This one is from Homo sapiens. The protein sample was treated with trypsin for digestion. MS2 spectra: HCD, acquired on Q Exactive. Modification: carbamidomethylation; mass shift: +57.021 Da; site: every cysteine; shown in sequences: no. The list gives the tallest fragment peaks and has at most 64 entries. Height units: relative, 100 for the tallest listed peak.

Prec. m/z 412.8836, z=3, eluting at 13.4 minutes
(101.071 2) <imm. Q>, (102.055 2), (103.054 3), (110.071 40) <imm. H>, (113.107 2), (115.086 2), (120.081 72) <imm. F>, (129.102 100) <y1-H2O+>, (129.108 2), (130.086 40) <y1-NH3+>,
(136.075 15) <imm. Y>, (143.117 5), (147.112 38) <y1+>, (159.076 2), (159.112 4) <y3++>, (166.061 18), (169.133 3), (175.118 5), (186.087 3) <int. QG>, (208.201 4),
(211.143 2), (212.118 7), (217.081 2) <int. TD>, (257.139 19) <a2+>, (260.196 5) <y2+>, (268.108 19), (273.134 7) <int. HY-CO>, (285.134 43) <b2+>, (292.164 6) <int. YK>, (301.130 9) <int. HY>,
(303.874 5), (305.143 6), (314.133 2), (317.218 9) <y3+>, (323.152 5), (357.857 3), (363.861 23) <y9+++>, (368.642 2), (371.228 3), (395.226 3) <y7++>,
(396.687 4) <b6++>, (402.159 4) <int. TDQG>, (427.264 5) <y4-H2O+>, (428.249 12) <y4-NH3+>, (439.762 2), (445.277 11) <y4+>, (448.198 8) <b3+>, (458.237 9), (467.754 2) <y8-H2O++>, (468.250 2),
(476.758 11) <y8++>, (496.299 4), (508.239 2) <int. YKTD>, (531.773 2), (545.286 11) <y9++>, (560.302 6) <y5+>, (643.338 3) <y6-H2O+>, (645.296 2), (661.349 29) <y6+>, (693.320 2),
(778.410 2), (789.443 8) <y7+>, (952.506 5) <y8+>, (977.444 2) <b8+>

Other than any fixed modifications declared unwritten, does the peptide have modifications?
No, none to report.

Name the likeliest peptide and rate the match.
FHYKTDQGIK (confidence 0.99)